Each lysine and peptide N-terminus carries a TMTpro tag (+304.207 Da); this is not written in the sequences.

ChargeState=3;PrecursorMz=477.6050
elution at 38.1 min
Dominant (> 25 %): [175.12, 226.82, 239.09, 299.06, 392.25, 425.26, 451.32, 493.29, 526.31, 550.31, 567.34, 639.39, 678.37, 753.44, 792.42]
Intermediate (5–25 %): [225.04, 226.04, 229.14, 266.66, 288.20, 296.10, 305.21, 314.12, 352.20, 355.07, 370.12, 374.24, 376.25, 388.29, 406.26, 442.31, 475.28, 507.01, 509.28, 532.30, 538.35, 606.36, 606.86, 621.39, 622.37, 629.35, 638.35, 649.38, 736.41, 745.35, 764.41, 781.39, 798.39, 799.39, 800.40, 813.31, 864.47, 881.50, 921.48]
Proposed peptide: STGQNLTHLR
Match probability: 99%
Calculated mass: 1429.7962 Da | Explained intensity: 55% | Cleavages seen: 9 of 9 | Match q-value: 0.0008 | Precursor neutral mass: 1429.793 Da
Fragment assignments: 175.12 y1+, 288.20 y2+, 425.26 y3+, 526.31 y4+, 639.39 y5+, 753.44 y6+, 881.50 y7+, 392.25 b1+, 493.29 b2+, 550.31 b3+, 678.37 b4+, 792.42 b5+, 509.28 y4-NH3+, 621.39 y5-H2O+, 622.37 y5-NH3+, 736.41 y6-NH3+, 864.47 y7-NH3+, 921.48 y8-NH3+, 475.28 b2-H2O+, 532.30 b3-H2O+, 352.20 internal LTH, 305.21 whole tag

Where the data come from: Digested with trypsin. Spectrometer: Orbitrap Fusion Lumos.